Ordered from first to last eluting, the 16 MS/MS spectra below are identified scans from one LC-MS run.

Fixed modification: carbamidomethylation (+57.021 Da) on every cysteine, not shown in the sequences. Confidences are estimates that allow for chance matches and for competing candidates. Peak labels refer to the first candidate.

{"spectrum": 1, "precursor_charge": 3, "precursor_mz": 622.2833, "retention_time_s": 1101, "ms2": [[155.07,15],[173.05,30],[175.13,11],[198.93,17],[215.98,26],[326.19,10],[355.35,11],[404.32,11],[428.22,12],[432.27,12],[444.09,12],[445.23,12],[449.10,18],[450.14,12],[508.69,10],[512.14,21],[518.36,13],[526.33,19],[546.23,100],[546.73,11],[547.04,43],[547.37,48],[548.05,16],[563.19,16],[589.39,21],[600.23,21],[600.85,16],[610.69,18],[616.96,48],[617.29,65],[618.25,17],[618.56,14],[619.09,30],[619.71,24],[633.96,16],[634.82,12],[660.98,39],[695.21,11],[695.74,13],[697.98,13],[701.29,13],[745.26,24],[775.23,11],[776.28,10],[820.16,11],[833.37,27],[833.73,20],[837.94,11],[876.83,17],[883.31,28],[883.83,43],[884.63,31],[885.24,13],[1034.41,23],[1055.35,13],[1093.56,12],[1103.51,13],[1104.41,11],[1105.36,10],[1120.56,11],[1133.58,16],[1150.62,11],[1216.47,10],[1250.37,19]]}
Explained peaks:
173.05	a2
175.13	y1
449.10	y3
546.23	y4
589.39	y15+++
600.23	y5-NH3
617.29	y5 or y11++
695.74	y12++
745.26	y6
775.23	y13++
883.83	y15++
1120.56	b10
Sequence: VTDCRETGNSKAPNCR - 99%
Formula: C71H121N27O28S2
Taxon: Mus musculus

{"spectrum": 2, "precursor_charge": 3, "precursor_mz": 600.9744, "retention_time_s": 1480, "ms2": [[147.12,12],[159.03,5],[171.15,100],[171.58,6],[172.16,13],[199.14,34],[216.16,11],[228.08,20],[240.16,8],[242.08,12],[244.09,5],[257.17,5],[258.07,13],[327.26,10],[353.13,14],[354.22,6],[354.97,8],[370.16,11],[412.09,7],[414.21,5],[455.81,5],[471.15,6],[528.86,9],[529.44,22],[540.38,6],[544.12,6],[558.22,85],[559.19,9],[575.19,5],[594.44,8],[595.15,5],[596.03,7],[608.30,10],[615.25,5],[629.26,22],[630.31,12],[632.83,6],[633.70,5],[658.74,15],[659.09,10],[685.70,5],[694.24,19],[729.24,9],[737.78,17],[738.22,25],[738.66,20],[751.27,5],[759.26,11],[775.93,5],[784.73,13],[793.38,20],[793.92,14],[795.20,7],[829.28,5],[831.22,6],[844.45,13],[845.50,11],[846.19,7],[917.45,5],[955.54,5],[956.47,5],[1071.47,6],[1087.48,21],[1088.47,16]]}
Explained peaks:
147.12	y1
171.15	a2
199.14	b2
257.17	y2-H2O
258.07	y2-NH3
327.26	b3
414.21	b4
558.22	y5
559.19	y5 13C
608.30	y11++
629.26	y6
658.74	y12++
694.24	y13++
738.22	y14++
793.38	y15-NH3++ or y15-H2O++
829.28	b8
844.45	y8
1087.48	y10
1088.47	y10 13C
Sequence: VVQSATQDQSKAPGEQK - 99%
Formula: C74H125N23O29
Taxon: Mus musculus

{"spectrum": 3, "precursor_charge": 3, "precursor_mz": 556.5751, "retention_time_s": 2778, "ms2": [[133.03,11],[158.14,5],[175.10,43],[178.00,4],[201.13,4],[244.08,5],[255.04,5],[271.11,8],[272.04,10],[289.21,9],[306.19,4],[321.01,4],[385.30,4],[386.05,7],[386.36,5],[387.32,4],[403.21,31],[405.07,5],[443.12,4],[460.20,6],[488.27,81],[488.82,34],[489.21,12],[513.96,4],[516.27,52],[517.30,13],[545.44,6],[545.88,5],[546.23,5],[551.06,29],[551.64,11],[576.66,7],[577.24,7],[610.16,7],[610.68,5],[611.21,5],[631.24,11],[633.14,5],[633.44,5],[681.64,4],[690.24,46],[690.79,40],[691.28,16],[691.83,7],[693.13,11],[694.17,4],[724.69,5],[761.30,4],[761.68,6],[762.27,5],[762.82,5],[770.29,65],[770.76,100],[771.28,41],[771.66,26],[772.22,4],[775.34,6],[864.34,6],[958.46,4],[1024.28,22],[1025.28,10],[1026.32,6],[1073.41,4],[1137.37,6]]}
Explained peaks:
158.14	y1-NH3
175.10	y1
271.11	b2-H2O
272.04	b2-NH3
289.21	b2
306.19	y2
403.21	y3
488.27	y8++
516.27	y4
517.30	y4 13C
545.88	y9++
576.66	b9++
631.24	y5
633.44	b10++
690.24	y11++
693.13	b5
694.17	b5 13C
761.30	y12-H2O++
770.76	y12++
958.46	y8-NH3
Sequence: KCCEDGMRDIPMR - 99%
Formula: C64H110N22O22S4
Taxon: Mus musculus

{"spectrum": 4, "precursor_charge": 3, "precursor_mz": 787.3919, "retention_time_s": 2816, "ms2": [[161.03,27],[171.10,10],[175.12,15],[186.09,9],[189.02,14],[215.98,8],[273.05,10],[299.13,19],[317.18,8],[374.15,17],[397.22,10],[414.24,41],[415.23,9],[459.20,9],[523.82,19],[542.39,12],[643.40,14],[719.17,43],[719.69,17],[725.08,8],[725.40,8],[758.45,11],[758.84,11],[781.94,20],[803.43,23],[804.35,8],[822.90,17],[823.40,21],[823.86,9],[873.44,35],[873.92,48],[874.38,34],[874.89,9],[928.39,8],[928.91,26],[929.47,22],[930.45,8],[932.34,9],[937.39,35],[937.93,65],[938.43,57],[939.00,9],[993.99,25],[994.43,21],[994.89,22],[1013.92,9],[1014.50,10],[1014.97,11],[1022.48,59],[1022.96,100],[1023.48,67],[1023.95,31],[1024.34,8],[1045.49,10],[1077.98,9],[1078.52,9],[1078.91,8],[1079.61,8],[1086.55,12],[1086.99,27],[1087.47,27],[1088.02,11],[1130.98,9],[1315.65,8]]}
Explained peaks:
161.03	a2
171.10	b2-H2O
175.12	y1
189.02	b2
299.13	b3-H2O or y3-H2O
317.18	y3 or b3
374.15	b4
397.22	y4-NH3
414.24	y4
415.23	y4 13C
542.39	y5
643.40	y6
725.08	y19+++
758.84	y13++
803.43	y7
804.35	y7 13C
823.40	y14++
873.92	y15++
932.34	y8
937.93	y16++
993.99	y17++
1022.48	y18++ or b18++
1045.49	y9
1086.99	y19++
1315.65	b12
Sequence: TSQGLQTEQRADLECTKPAAR - 99%
Formula: C95H162N32O36S
Taxon: Mus musculus

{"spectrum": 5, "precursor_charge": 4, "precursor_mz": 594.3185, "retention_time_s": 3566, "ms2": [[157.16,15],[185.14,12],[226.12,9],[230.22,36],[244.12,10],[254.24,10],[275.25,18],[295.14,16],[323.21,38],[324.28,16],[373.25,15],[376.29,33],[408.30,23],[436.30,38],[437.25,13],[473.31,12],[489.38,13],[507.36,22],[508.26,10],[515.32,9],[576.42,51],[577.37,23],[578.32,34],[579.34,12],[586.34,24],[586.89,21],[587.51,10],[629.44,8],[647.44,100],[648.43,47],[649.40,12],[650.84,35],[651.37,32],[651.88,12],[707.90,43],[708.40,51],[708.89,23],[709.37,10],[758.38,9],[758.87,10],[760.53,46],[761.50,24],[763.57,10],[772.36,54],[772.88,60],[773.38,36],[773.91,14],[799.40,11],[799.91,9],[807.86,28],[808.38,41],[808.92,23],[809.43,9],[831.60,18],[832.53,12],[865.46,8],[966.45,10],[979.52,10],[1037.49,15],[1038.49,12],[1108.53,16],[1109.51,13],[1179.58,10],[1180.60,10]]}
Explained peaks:
254.24	b6++
275.25	y2
323.21	b4
376.29	y3
408.30	a5
436.30	b5
437.25	b5 13C
473.31	b10++
489.38	y4
507.36	b6
508.26	b6 13C
515.32	y14+++ or b15+++
576.42	y5
577.37	y5 13C
578.32	b7
579.34	b7 13C
586.34	b12++
629.44	y6-H2O or b19+++
647.44	y6
648.43	y6 13C
650.84	b13++
707.90	b14++
760.53	y7
761.50	y7 13C
763.57	b15-H2O++ or y14-H2O++
772.36	b15++ or y14++
808.38	b16++
831.60	y8
832.53	y8 13C
Sequence: AGGHIAAPRNPEENEAIASITKK - 99%
Formula: C101H168N32O34
Taxon: Mus musculus

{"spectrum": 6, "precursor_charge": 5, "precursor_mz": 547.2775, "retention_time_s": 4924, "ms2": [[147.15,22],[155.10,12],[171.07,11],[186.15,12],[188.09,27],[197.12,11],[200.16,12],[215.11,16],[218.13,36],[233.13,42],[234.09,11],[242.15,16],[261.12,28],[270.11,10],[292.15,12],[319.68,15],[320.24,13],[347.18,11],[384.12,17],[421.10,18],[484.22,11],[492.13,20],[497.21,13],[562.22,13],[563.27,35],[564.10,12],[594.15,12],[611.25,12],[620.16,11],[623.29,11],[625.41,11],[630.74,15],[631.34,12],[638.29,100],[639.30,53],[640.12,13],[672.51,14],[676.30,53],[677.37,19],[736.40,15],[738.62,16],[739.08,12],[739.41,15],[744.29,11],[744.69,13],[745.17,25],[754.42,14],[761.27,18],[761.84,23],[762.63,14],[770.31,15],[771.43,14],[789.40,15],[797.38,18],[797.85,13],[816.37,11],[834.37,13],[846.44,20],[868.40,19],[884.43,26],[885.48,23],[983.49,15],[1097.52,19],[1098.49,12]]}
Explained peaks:
147.15	y1
200.16	y2-H2O
218.13	y2
233.13	a2
261.12	b2
319.68	y6++ or b6-H2O++
347.18	y3
484.22	y4
638.29	y6
639.30	y6 13C
736.40	y7-NH3
868.40	b8-NH3 or y15++
Sequence: MELKPGDNLNVNFHLRTDPGHEAK - 99%
Formula: C118H186N36O37S
Taxon: Mus musculus

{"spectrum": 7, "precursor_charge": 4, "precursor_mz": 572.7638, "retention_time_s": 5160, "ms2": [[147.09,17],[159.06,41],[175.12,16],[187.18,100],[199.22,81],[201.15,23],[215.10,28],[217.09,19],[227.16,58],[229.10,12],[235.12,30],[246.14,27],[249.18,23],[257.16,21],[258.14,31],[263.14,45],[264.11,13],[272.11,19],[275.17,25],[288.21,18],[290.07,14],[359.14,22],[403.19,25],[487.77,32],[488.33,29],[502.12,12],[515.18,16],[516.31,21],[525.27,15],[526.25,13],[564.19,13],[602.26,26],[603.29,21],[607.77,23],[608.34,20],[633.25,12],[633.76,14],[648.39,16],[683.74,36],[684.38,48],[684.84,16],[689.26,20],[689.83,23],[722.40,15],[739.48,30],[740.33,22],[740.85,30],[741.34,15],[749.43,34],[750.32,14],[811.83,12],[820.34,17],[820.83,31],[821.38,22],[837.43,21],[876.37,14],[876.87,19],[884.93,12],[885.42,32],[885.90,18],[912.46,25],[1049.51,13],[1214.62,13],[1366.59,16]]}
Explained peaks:
147.09	y1
159.06	b2
257.16	y2-H2O
258.14	y2-NH3
275.17	y2
288.21	b3-H2O
403.19	y3 or b4-H2O
516.31	y4-H2O
525.27	y9++
633.76	y11++
648.39	y6
683.74	y12++
689.26	b12++
740.85	y13++
749.43	y7
750.32	y7 13C
820.34	y14++
884.93	y15++
912.46	y8
1049.51	y9
1366.59	y12
Sequence: GTFDVECLTTDHYTGGMKQK - 99%
Formula: C97H150N26O34S2
Taxon: Mus musculus

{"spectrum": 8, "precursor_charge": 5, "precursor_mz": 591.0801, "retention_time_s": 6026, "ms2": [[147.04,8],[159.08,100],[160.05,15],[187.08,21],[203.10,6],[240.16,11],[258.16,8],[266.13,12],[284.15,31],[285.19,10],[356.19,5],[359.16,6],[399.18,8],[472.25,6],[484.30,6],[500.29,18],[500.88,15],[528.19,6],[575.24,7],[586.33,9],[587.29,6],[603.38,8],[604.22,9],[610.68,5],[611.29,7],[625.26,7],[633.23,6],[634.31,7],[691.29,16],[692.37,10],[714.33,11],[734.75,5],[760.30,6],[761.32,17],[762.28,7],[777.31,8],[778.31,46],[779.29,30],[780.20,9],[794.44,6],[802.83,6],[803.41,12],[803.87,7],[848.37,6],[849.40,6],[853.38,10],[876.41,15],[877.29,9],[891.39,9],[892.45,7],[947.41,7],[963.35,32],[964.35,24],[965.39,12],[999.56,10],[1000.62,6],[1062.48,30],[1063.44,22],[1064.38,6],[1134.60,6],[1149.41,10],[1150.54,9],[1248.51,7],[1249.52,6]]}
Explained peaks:
147.04	y1
159.08	immonium W
187.08	b2
266.13	y2-H2O
284.15	y2
399.18	y3
528.19	y4
691.29	y5
761.32	b7
762.28	b7 13C
778.31	y6
779.29	y6 13C
848.37	a8
853.38	b15++
876.41	b8
877.29	b8 13C
891.39	y7
947.41	b9
1062.48	b10
1063.44	b10 13C
1248.51	b11
1249.52	b11 13C
Sequence: VSDERSSDADWVTEKLNQISYEDHK - 99%
Formula: C125H191N35O48

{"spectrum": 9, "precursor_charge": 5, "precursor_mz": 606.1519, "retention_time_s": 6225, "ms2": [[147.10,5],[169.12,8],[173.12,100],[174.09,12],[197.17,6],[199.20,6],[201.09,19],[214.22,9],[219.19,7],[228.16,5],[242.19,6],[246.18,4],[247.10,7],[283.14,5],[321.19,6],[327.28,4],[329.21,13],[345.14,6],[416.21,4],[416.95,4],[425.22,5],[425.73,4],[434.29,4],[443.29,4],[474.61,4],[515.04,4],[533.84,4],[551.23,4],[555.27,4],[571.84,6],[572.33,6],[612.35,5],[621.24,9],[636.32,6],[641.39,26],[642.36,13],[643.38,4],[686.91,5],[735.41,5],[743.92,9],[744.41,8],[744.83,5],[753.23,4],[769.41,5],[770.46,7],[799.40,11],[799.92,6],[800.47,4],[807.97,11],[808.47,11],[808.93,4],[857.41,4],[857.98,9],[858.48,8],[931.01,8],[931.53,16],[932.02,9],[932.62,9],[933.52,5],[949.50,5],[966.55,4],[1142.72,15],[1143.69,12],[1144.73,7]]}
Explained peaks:
147.10	y1
173.12	a2
201.09	b2
228.16	y2-H2O
246.18	y2
321.19	y6++
329.21	b3
425.22	b4-NH3
621.24	y16+++
641.39	y6
642.36	y6 13C
743.92	y13++
807.97	y14++
857.98	y15++
931.53	y16++
932.62	y8
933.52	y8 13C
1142.72	y10
1143.69	y10 13C
Sequence: SIQIIKAESPVFVQTDKPIYKPGQIVK - 99%
Formula: C141H232N34O39

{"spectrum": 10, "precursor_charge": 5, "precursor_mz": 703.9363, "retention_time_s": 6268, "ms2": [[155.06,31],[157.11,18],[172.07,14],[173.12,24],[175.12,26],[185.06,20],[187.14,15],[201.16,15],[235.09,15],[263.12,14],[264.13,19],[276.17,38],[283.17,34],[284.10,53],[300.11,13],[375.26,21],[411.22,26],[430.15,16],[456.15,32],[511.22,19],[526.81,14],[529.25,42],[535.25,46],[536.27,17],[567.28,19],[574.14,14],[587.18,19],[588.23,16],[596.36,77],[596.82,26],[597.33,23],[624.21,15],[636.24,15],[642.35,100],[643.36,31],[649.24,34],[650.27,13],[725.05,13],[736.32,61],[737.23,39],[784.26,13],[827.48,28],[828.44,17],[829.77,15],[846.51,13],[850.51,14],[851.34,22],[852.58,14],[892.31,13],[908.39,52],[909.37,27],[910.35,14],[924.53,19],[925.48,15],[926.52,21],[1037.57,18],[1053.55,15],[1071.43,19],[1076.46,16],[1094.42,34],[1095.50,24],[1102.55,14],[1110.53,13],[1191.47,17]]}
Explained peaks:
157.11	y1-H2O
175.12	y1
187.14	b2
276.17	y2
284.10	b3-H2O
375.26	y3
430.15	b4
511.22	b5-H2O
526.81	b10++
529.25	b5
535.25	y4
536.27	y4 13C
596.36	y11++
642.35	b6
643.36	b6 13C
649.24	y5
650.27	y5 13C
736.32	y6
851.34	y7
908.39	y8
909.37	y8 13C
924.53	b9
1076.46	y10-H2O
1094.42	y10
1095.50	y10 13C
1110.53	b20-H2O++ or y30+++
1191.47	y11
Sequence: ADDKVLPGQQYVYVLHANEPSPGEGDSNCVTR - 99%
Formula: C150H231N43O53S
Taxon: Mus musculus

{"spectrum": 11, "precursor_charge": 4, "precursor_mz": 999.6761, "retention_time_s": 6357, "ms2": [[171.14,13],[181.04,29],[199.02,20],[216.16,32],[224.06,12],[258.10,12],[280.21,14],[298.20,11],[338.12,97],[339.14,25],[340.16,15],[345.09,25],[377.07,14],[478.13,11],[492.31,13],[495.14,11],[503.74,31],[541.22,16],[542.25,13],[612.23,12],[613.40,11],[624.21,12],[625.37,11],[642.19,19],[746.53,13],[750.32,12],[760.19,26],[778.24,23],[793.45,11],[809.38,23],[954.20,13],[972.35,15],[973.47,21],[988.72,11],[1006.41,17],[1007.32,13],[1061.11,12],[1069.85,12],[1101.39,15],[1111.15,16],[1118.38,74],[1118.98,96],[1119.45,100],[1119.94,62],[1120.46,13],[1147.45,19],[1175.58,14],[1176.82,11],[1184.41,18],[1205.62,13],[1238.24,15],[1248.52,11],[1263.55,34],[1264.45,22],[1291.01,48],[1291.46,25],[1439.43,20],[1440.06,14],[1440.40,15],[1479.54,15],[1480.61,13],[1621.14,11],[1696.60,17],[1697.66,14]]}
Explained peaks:
338.12	y2
377.07	b3
478.13	b4
503.74	b10++
750.32	a8
760.19	b8-H2O
778.24	b8
809.38	y7
972.35	y8
1006.41	b10
1007.32	b10 13C
1061.11	y19-H2O++
1069.85	y19++
1101.39	b11-H2O
1118.38	y20++
1119.45	b11
1263.55	y10
1264.45	y10 13C
1291.01	y23++
1439.43	y26++
1479.54	y12
1480.61	y12 13C
Sequence: CSETGGSVVELPTVSQEPSGPSDSETDCMYGNGKDYR - 90%
Formula: C162H251N45O67S3
Taxon: Mus musculus

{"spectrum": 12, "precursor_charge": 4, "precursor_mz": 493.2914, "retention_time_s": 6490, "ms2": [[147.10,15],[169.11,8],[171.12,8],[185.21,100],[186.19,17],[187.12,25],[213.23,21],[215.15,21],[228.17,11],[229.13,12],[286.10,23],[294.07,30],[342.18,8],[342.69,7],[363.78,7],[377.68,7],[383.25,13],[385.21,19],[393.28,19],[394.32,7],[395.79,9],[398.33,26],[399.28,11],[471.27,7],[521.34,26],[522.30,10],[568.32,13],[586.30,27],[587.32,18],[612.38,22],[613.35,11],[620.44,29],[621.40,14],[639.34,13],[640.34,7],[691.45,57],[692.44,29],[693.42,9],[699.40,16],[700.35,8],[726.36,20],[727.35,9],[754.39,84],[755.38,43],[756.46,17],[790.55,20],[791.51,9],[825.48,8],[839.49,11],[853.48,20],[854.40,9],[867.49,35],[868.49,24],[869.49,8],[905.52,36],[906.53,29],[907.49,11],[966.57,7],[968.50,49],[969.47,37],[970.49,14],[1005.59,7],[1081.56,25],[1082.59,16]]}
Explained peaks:
147.10	y1
185.21	a2
213.23	b2
294.07	y2
393.28	y3
394.32	y3 13C
395.79	y7++
521.34	y4
522.30	y4 13C
620.44	y5
621.40	y5 13C
691.45	y6
692.44	y6 13C
790.55	y7
791.51	y7 13C
905.52	y8
966.57	b10
Sequence: VLDAVRGSPAVDVAVKVFK - 99%
Formula: C90H152N24O25
Taxon: Mus musculus

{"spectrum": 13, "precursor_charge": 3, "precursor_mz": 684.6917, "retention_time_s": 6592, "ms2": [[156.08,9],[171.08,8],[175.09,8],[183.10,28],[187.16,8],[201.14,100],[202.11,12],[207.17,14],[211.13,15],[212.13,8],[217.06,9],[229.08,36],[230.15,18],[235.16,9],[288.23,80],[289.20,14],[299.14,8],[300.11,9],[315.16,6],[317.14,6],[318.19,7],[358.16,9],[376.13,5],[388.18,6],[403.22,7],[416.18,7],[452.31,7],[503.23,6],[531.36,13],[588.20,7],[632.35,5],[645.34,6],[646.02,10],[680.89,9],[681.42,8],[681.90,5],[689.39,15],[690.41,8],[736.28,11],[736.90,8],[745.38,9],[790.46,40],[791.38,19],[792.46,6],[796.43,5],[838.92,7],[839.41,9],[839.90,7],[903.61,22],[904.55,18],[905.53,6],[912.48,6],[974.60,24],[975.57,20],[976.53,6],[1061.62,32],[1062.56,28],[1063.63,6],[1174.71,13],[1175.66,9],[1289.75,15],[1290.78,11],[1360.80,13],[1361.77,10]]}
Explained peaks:
175.09	y1
201.14	a2
211.13	b2-H2O
229.08	b2
288.23	y2
358.16	b3-H2O
376.13	b3
403.22	y3
452.31	y8++
531.36	y4
645.34	y12++
680.89	y13++
689.39	y6
690.41	y6 13C
745.38	b7-H2O or y14++
790.46	y7
791.38	y7 13C
839.41	y16++
903.61	y8
912.48	y17++
974.60	y9
1061.62	y10
1174.71	y11
1175.66	y11 13C
1289.75	y12
1290.78	y12 13C
1360.80	y13
1361.77	y13 13C
Sequence: EVFSTQADLSAITGTKDLR - 99%
Formula: C88H146N24O32

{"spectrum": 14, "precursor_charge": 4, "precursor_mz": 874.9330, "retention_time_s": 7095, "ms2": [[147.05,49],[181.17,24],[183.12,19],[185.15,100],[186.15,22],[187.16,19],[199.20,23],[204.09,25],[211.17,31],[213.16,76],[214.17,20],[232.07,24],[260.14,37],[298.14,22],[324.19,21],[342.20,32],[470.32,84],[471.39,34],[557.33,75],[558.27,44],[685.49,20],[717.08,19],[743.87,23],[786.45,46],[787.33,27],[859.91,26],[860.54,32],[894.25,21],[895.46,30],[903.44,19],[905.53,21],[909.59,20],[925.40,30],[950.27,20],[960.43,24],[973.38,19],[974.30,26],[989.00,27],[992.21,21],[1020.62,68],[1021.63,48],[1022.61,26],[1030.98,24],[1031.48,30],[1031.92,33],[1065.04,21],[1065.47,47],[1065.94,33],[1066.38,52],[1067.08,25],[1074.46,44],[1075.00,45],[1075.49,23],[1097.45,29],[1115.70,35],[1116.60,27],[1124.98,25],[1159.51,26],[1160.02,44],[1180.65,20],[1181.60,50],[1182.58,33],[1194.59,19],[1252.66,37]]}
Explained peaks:
147.05	y1
185.15	a2
213.16	b2
260.14	y2
324.19	b3-H2O
342.20	b3
470.32	y4
471.39	y4 13C
557.33	y5
685.49	y6
786.45	y7
787.33	y7 13C
973.38	b16++
1020.62	y9
1021.63	y9 13C
1030.98	b17++
1065.04	b18-H2O++
1074.46	b18++
1159.51	b20++
1180.65	y10
Sequence: VLEPTLKTLRECCDTQDSVACFSTQSPLLK - 90%
Formula: C148H246N40O51S3
Taxon: Mus musculus

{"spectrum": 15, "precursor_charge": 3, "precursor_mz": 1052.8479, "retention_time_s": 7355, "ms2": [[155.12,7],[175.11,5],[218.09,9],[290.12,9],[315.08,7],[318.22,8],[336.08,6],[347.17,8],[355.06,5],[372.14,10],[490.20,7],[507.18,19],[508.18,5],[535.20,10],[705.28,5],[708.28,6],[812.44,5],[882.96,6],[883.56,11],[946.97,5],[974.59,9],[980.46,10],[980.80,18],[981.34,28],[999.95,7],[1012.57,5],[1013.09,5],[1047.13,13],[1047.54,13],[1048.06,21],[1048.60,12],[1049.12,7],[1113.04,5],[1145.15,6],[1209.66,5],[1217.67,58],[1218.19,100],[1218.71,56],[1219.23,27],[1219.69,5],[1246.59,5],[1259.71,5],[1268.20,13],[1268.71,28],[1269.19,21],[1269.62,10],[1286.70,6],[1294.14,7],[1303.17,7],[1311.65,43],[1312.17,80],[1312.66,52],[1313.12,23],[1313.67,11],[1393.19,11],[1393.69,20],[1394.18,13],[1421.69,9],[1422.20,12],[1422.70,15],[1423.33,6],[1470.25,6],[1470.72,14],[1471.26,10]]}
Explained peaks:
175.11	y1
218.09	b2
315.08	b3
372.14	b4
507.18	a5
535.20	b5
705.28	b7-H2O
708.28	y5
812.44	y20+++
882.96	y14++
946.97	y15++
981.34	b18++
1012.57	y16++
1047.13	precursor-H2O+++
1048.06	y17++
1113.04	y18++
1217.67	y20++
1246.59	b12-H2O
1268.20	y21++
1312.17	y22++
1393.69	y23++
1422.20	y24++
1470.72	y25++
Sequence: CGPGYSTPLEAMKGPREEIVYLPCIYR - 99%
Formula: C140H218N36O41S3
Taxon: Mus musculus

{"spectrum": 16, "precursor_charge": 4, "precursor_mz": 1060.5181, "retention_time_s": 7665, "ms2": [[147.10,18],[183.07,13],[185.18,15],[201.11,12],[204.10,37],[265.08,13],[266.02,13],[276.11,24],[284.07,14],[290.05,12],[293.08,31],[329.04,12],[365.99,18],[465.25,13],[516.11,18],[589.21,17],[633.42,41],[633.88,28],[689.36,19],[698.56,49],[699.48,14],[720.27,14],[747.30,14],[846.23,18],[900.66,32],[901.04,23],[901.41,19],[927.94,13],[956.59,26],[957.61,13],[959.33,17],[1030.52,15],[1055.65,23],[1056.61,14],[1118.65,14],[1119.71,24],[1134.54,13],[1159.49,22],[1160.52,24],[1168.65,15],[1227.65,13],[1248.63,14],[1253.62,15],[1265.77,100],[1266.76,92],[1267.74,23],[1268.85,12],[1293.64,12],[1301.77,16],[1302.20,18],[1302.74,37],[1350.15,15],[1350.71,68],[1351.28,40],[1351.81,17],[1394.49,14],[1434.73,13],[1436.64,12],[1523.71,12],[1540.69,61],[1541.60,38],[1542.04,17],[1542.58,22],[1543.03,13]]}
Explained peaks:
147.10	y1
265.08	a2
293.08	b2
465.25	b4
633.42	y11++
689.36	b6-H2O
698.56	y6
699.48	y6 13C
900.66	y24+++
956.59	y8
957.61	y8 13C
1055.65	y9
1056.61	y9 13C
1168.65	y10
1265.77	y11
1266.76	y11 13C
1301.77	y23++
1350.15	b24++ or y24++
1540.69	b13
1541.60	b13 13C
Sequence: YEATLEKCCAEANPPACYGTVLAEFQPLVEEPKNLVK - 90%
Formula: C187H292N46O60S3
Taxon: Mus musculus

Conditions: The material is from Mus musculus. The protein sample was treated with trypsin for digestion. Fragment masses are of low resolution, good to about 0.5 m/z.